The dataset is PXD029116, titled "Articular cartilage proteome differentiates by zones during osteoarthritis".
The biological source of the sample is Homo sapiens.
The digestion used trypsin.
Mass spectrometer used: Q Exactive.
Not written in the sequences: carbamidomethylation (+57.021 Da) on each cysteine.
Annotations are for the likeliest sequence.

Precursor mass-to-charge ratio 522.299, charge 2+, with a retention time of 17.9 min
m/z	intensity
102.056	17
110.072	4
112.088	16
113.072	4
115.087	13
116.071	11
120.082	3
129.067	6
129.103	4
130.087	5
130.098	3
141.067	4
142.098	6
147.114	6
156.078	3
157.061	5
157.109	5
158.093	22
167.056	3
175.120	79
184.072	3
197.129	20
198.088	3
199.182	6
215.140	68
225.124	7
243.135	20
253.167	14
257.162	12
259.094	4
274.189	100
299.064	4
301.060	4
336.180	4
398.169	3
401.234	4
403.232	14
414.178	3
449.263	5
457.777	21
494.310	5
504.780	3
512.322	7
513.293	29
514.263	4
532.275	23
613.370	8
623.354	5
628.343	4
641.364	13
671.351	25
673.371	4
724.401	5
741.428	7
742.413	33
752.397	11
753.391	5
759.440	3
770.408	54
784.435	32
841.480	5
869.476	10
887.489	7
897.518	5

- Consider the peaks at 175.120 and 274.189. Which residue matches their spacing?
  A difference of 99.069 is observed; it matches valine (V), residue mass 99.068.

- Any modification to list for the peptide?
  Yes, namely deamidation on Q6.

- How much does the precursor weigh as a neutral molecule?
  Take the m/z, subtract 1.00728, multiply what remains by 2, and you get 1042.583 Da.

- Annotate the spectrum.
  y1 +R = 175.120 | y2 +V = 274.189 | y3 +Q(deam) = 403.232 | y4 +E = 532.275 | y7 +LEL = 887.489 | b4 = 512.322 | b5 +E = 641.364 | b6 +Q(deam) = 770.408 | b7 +V = 869.476 | y1-H2O = 157.109 | y1-NH3 = 158.093 | y2-NH3 = 257.162 | y4-H2O = 514.263 | b2-NH3 = 253.167 | b4-H2O = 494.310 | b5-H2O = 623.354 | b6-H2O = 752.397 | a5 = 613.370 | a6 = 742.413 | a7 = 841.480 | prec-H2O++ = 513.293 | int LE-CO = 215.140 | int LE-H2O = 225.124 | int LE = 243.135 | int EQ(deam) = 259.094 | E immonium = 102.056 | R-NH3 immonium = 112.088

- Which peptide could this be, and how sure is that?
  RLELEQ(deam)VR
Chance of being right: 99%

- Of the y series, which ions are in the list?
  y1, y2, y3, y4 and y7.

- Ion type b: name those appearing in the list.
  b4, b5, b6 and b7.

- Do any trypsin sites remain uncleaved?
  Yes; the enzyme missed 1, after R1.